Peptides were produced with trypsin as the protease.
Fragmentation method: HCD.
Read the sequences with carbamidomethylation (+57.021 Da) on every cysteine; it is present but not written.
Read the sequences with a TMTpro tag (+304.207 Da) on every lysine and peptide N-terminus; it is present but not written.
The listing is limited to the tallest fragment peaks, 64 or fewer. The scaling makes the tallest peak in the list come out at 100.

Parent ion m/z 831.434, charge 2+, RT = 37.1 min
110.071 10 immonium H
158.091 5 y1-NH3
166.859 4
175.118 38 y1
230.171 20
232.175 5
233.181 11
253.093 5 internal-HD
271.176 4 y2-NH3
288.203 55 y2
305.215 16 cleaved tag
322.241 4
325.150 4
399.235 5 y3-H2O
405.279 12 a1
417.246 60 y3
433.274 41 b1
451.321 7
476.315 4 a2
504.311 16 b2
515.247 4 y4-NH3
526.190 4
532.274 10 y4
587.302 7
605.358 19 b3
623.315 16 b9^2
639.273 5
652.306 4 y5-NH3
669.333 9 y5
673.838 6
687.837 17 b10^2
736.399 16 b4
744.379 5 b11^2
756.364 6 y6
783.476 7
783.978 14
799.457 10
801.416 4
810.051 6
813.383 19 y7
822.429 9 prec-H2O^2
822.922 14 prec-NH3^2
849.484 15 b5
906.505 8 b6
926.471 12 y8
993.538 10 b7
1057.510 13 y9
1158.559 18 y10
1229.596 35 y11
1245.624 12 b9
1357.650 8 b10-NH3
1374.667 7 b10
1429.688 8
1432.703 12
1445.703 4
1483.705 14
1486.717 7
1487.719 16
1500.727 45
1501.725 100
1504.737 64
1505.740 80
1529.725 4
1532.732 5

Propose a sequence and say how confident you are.
QATMLGSHDELR
Est. probability: 99%
Could also be: none in contention

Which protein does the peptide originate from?
DNA-directed RNA polymerase I subunit RPA1 (POLR1A, O95602, Homo sapiens), residues 1683 to 1694.

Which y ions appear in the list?
y1, y2, y3, y4, y5, y6, y7, y8, y9, y10 and y11.

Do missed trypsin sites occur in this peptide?
It has none.

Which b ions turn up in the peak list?
b1, b2, b3, b4, b5, b6, b7, b9, b10 and b11.